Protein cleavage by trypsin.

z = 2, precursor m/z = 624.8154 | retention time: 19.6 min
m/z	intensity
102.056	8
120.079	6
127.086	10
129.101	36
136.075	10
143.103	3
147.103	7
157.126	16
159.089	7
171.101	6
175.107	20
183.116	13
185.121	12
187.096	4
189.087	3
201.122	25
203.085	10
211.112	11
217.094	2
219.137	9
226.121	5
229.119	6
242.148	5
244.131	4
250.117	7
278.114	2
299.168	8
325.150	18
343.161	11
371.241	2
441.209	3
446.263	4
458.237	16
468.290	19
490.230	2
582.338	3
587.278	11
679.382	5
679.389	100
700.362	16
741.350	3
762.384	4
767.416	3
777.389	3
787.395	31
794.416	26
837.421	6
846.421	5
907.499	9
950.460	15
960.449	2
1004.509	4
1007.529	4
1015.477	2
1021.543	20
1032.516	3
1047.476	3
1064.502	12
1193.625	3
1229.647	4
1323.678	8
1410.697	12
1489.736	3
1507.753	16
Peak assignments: 102.056 -> immonium E, 136.075 -> immonium Y, 299.168 -> b3, 441.209 -> y4-NH3, 458.237 -> y4, 587.278 -> y5, 700.362 -> y6, 787.395 -> y7, 950.460 -> y8, 1047.476 -> y9-NH3, 1064.502 -> y9
Putative peptide: ALNYSIEPADR
Confidence: confident
Chemical formula: C54H85N15O19
Calculated monoisotopic mass: 1247.6146 Da
Precursor error: +1.3 ppm
Measured neutral mass: 1247.616 Da
Residues the ladder does not order: A1-L2, P8-R11
Further peaks fit a co-eluting peptide: EVNLDPNPPVR [z=2] - 229.119 -> b2, 343.161 -> b3, 371.241 -> y3, 468.290 -> y4, 582.338 -> y5, 679.389 -> y6, 794.416 -> y7, 907.499 -> y8, 1021.543 -> y9